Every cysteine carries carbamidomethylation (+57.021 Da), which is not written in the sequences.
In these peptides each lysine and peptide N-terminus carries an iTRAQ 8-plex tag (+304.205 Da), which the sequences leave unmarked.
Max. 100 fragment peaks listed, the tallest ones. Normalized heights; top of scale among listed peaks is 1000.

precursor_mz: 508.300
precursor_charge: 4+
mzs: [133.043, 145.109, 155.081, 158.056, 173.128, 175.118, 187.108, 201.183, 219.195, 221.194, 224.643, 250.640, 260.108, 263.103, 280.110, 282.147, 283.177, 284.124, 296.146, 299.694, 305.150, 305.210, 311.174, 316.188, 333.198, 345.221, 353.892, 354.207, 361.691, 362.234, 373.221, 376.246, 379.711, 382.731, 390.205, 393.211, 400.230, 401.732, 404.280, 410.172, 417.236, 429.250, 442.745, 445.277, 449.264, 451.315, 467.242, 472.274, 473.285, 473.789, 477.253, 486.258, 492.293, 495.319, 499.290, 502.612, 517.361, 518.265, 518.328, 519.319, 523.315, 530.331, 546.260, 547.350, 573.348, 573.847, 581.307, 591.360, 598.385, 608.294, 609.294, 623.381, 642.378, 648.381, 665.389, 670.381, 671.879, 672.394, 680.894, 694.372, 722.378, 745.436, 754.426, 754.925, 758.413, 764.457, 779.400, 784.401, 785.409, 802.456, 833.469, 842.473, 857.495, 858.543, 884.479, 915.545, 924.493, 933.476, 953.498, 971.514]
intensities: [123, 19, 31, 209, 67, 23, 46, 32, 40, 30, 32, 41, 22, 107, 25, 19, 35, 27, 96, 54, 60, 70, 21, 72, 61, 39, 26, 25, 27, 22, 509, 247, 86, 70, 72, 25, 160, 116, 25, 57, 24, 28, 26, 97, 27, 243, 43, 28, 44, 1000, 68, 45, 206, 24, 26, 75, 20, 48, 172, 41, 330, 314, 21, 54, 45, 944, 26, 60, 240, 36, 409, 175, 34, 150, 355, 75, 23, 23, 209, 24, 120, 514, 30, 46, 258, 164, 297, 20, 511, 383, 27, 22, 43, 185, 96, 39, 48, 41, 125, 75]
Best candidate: AFFDVSIGGKPAGR, probability 0.99
PTMs: only the fixed ones
Calculated monoisotopic mass: 2029.1570 Da
Share of listed intensity explained: 41%
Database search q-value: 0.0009
Species: Phaeodactylum tricornutum
Order taken from the database: G9-K10, P11-G13
Fragment ions: {"175.118": "y(1)", "187.108": "int VS", "263.103": "int FD", "305.210": "cleaved tag", "353.892": "y(8)^3", "376.246": "b(1)", "400.230": "y(4)", "410.172": "int FFD", "445.277": "y(6)^2", "473.789": "y(7)^2", "495.319": "a(2)", "523.315": "b(2)", "530.331": "y(8)^2", "547.350": "int GGK", "573.847": "y(9)^2", "623.381": "y(10)^2", "670.381": "b(3)", "671.879": "y(11)-18^2", "680.894": "y(11)^2", "754.426": "y(12)^2", "754.925": "y(12)^2+i", "785.409": "b(4)", "884.479": "b(5)", "953.498": "b(6)-18", "971.514": "b(6)"}

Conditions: Source species: Phaeodactylum tricornutum. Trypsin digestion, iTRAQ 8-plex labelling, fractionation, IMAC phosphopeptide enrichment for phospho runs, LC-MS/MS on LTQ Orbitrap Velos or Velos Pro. Recorded for this sample: material: cells. The proteins were cleaved with trypsin. For these measurements the instrument was LTQ Orbitrap Velos.